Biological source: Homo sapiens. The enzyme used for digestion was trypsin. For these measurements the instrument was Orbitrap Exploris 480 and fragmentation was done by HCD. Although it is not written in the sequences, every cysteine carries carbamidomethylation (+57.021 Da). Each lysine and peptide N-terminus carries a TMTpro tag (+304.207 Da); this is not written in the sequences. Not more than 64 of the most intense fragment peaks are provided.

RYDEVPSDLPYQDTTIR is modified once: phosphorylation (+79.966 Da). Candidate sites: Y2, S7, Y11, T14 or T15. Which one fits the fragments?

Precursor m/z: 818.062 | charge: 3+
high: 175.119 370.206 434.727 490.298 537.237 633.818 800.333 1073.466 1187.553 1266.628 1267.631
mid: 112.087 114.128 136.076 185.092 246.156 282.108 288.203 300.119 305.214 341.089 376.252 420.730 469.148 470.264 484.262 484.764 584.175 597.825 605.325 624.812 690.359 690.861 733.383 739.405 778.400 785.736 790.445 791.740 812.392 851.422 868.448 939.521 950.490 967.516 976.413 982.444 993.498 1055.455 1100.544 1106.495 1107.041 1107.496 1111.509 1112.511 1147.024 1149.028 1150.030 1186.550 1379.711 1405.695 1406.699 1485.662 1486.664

On the basis of y4 at 490.298, y5 at 605.325 and y6 at 733.383, the site that fits is Y11, not T14. Putting the modification on Y11 matches y8++ at 537.237, b8++ at 633.818 and y8 at 1073.466; putting it on S7 does not. The site that agrees with y4 at 490.298, y5 at 605.325 and y6 at 733.383 is Y11 and not T15. The site turns out to be Y11: RYDEVPSDLPY(+79.97)QDTTIR.

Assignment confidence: high
Marked peaks: Imm-R-NH3 (112.087), Imm-Y (136.076), y1 (175.119), PS internal (185.092), PSD-H2O internal (282.108), y2 (288.203), PSD internal (300.119), whole tag (305.214), PY(+79.97) internal (341.089), b3++ (370.206), b4++ (434.727), PY(+79.97)Q internal (469.148), b5++ (484.262), b5++ M+1 (484.764), y4 (490.298), y8++ (537.237), PY(+79.97)QD internal (584.175), y5 (605.325), b8-H2O++ (624.812), b8++ (633.818), b9++ (690.359), b9++ M+1 (690.861), y6 (733.383), b3 (739.405), parent-NH3+++ (812.392), b4-NH3 (851.422), b4 (868.448), a5 (939.521), b5-NH3 (950.490), b5 (967.516), y7 (976.413), y8-H2O (1055.455), y8 (1073.466), y9 (1186.550), y9 M+1 (1187.553), b8 (1266.628), b8 M+1 (1267.631), b9 (1379.711), y12 (1485.662), y12 M+1 (1486.664)